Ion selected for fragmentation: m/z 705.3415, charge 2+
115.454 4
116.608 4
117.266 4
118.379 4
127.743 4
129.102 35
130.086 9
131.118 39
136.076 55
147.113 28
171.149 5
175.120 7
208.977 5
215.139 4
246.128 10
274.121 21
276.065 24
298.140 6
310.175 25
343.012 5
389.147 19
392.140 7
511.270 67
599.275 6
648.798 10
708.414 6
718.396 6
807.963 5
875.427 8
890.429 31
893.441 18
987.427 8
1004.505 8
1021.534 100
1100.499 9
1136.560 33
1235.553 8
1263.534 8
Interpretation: LC[+57.0215]DPSERELYK (prob. 0.99)
Modified residues: carbamidomethylation on C2
Molecular formula: C60H96N16O21S
Theoretical neutral mass: 1408.6657 Da
Precursor mass error: +2.0 ppm
Share of listed intensity explained: 72%
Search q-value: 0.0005
Protein match: Mitochondrial amidoxime reducing component 2 (MTARC2, Q969Z3)
Protein positions: 298-308
Taxon: Homo sapiens
Neutral mass: 1408.668 Da
Order not fixed by the main ion series: P4-E6, R7-E8
Matched peaks: 129.102 y1-H2O | 130.086 y1-NH3 | 136.076 imm Y | 147.113 y1 | 246.128 a2 | 274.121 b2 | 276.065 internal-C[+57.0215]D | 310.175 y2 | 389.147 b3 | 511.270 y8^2 | 599.275 internal-PSERE | 648.798 y10^2 | 708.414 y5 | 987.427 b8 | 1004.505 y8-NH3 | 1021.534 y8 | 1100.499 b9 | 1136.560 y9

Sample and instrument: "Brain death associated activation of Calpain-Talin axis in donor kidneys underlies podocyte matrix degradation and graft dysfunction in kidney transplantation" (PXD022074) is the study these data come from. Organism(s): Homo sapiens. Sample details: run type: fraction series; material: kidney cortex biopsy, pooled; fraction: gel slice 16. The digesting enzyme was trypsin. MS instrument: Q Exactive HF.